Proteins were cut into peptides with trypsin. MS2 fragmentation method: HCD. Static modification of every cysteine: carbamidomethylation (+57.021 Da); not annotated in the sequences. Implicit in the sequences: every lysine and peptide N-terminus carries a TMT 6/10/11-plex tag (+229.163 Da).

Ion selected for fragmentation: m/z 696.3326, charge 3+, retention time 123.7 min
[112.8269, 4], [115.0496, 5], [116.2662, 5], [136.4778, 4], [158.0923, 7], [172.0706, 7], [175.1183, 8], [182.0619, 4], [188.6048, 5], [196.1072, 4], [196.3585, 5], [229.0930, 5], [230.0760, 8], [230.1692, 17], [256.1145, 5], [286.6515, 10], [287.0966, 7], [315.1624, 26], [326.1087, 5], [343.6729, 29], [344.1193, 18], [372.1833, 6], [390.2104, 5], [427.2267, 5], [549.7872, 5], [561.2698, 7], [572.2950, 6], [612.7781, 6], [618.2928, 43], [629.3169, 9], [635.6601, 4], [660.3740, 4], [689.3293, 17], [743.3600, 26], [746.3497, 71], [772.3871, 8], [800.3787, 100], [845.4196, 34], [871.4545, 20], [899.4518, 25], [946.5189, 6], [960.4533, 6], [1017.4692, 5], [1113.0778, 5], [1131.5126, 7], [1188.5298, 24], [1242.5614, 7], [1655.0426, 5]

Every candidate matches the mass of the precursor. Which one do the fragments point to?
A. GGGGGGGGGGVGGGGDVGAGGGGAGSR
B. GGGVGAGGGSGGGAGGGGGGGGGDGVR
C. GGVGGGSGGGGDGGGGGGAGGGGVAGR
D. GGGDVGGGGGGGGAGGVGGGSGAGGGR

Candidate A: GGGGGGGGGGVGGGGDVGAGGGGAGSR.

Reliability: very strong
Matched peaks:
115.0496,int(GG)
158.0923,y_1-NH3
172.0706,int(GGG)
175.1183,y_1
229.0930,int(GGGG)
230.0760,int(GGD)
230.1692,whole tag
287.0966,int(GGGD)
390.2104,y_4
561.2698,y_7
572.2950,b_6
618.2928,y_8
629.3169,b_7
689.3293,y_9
743.3600,b_9
746.3497,y_10
772.3871,a_10
800.3787,b_10
845.4196,y_11
871.4545,a_11
899.4518,b_11
960.4533,y_12
1017.4692,y_13
1131.5126,y_15
1188.5298,y_16
1242.5614,b_16